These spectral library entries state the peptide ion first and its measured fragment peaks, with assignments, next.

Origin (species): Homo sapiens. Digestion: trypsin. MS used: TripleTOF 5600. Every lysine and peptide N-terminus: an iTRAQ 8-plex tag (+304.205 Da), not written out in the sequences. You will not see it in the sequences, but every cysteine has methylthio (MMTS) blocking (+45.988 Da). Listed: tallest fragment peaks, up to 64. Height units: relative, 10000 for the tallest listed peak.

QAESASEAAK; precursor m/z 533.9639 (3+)
102.06 1042; 131.08 548 int SA-CO; 141.10 1431; 143.10 1626; 145.10 1371; 147.11 1481; 157.09 1547; 158.08 1281; 159.08 1042 int SA; 159.11 548
160.09 6206; 161.11 551; 162.10 713; 163.10 1536; 171.08 484; 173.09 658; 175.11 1050; 189.09 825; 199.07 1833 int ES-H2O; 201.09 768
201.18 5728; 203.18 2532; 205.19 1206; 217.08 1831 int ES; 219.19 3823; 221.19 1514; 223.20 877; 228.10 1042; 270.11 1794; 275.12 603
288.11 932; 305.21 526; 305.21 1581 whole tag; 317.17 548; 319.19 603; 320.22 682; 323.22 1483; 351.69 603; 362.27 969; 405.27 603 a1
420.24 1389; 432.27 713; 433.27 10000 b1; 450.30 1042; 451.32 7681 y1; 452.31 1181; 495.25 768; 504.31 3928 b2; 522.36 6079 y2; 593.39 4395 y3
605.34 513; 633.35 3936 b3; 702.37 4114 b4-H2O; 720.38 2708 b4; 722.43 748 y4; 762.37 458; 763.42 565 a5; 773.39 878; 773.41 551 b5-H2O; 791.42 2654 b5
860.44 2194 b6-H2O; 878.46 987 b6; 924.47 493; 1007.49 822 b7
Conf.: 0.99

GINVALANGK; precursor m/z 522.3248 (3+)
136.08 663; 141.10 1161; 143.10 2411; 145.11 829; 147.11 1166; 153.11 581; 157.13 581; 175.12 415; 185.13 498; 187.13 498
201.18 5508; 203.19 2157; 205.19 981; 219.20 3079; 221.20 1423; 223.20 419; 241.13 415; 282.05 415; 284.05 664; 295.18 415
304.22 498; 305.22 1078; 361.23 415; 362.23 4087 b1; 380.24 746; 434.26 1165; 440.29 419; 447.32 670 a2; 451.32 3628 y1; 458.21 498
460.25 598; 475.31 2269 b2; 507.30 415; 508.33 1742 y2; 509.36 581; 534.32 509; 562.32 1742; 564.40 583; 578.34 433; 588.35 581
589.36 10000 b3; 605.35 779 y3-NH3; 607.34 415; 622.38 1554 y3; 660.41 502; 660.45 590; 676.38 944 y4-NH3; 687.41 668; 688.43 1848 b4; 688.43 4236
693.42 995 y4; 705.44 415; 731.46 415; 759.46 4644 b5; 776.42 415; 789.46 514 y5-NH3; 798.41 249; 803.37 249; 806.52 510; 845.38 166
872.55 913 b6; 877.45 258; 878.53 166; 889.45 166
Conf.: 0.99

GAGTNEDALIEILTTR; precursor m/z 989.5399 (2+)
143.10 534; 145.11 356; 175.12 297 y1; 201.18 952; 203.18 237; 205.19 178; 219.19 356; 305.21 415; 360.19 119 y3-NH3; 362.23 656 b1
362.26 185; 377.21 297 y3; 405.27 119 a2; 405.32 119; 433.27 774 b2; 490.31 415; 563.33 119; 580.37 178; 591.37 119; 603.38 415 y5
656.30 119; 689.60 119; 705.36 122; 706.35 119; 723.32 119; 732.43 297 y6; 757.35 119; 790.47 157; 834.42 119 b6; 845.52 356 y7
876.53 237; 924.55 166; 936.03 178; 949.43 178; 980.51 300; 981.03 481 p-NH3^2+; 1020.51 297; 1029.63 415 y9; 1030.69 237; 1042.53 119
1133.57 122 b9; 1133.64 119; 1134.60 297; 1144.69 122; 1246.68 119 b10; 1274.69 119; 1370.70 119 y12-NH3; 1375.73 178; 1387.75 356 y12; 1470.73 119
1471.81 119; 1489.72 119; 1545.84 122 y14; 1545.90 212; 1546.76 178; 1847.09 219; 1978.08 10000 p
Conf.: 0.99

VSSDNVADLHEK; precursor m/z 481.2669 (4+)
102.06 616; 110.07 6577 immonium H; 129.10 660; 136.08 720; 139.09 1273; 141.10 2289; 143.10 3672; 145.11 3730; 147.08 583; 147.11 2018
149.12 946; 155.08 686; 157.06 1536; 158.08 687; 159.11 1078; 161.11 715; 162.10 587; 163.11 940; 166.06 563; 169.10 925
175.07 783; 186.12 1237; 188.15 868; 201.18 7599; 203.07 812; 203.18 2383; 205.19 1760; 214.12 626; 219.20 4080; 221.19 999
230.08 1532; 239.11 619; 249.10 695; 251.15 1539; 267.11 909; 272.09 788; 284.13 716; 286.14 815; 304.23 1152; 305.21 10000 whole tag
353.15 551; 376.29 1684 a1; 380.19 619 int LHE; 404.28 9452 b1; 409.22 1168; 437.22 587; 440.28 650; 451.32 9512 y1; 473.30 1892 b2-H2O; 491.32 1152 b2
521.28 1271; 522.35 559; 562.35 1132 y2-H2O; 580.36 5304 y2; 658.35 1269; 693.37 1405 b4; 717.42 1959 y3; 717.43 1412; 807.42 2578 b5; 830.50 1324 y4
945.53 571 y5; 994.53 657; 1016.56 2117 y6; 1115.65 744 y7
Conf.: 0.99

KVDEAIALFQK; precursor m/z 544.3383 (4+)
141.10 1959; 143.10 2177; 145.11 2395; 153.11 1742; 161.11 1088; 165.11 1742; 201.18 6562; 203.18 3000; 205.19 1523; 215.12 1959
219.19 4043; 221.20 1959; 298.17 884; 302.13 1306; 305.21 3267 whole tag; 344.16 1742; 418.79 481 b2^2+; 440.28 2379; 450.32 1525; 451.32 10000 y1
476.31 4202 b3^2+; 540.84 3062 b4^2+; 561.35 2395; 562.34 6118 y2-NH3; 565.35 1088; 575.84 2177; 579.37 1089 y2; 618.89 1523; 632.39 872; 632.89 4353 b6^2+
633.38 1873; 668.41 6748 b7^2+; 725.46 260; 726.45 3267 y3; 737.50 1238 b1; 766.44 653; 835.58 1714; 839.52 435 y4; 847.45 435; 893.51 435
896.43 435; 925.49 435; 938.57 435; 951.62 634 b3; 952.60 203; 960.55 435; 1031.61 435; 1047.58 436; 1074.61 435; 1078.71 435
1151.68 6621 b5; 1293.70 871; 1325.84 435; 1448.89 1523 b8; 1456.64 218; 1528.53 218; 1532.78 218; 1595.69 231
Conf.: 0.99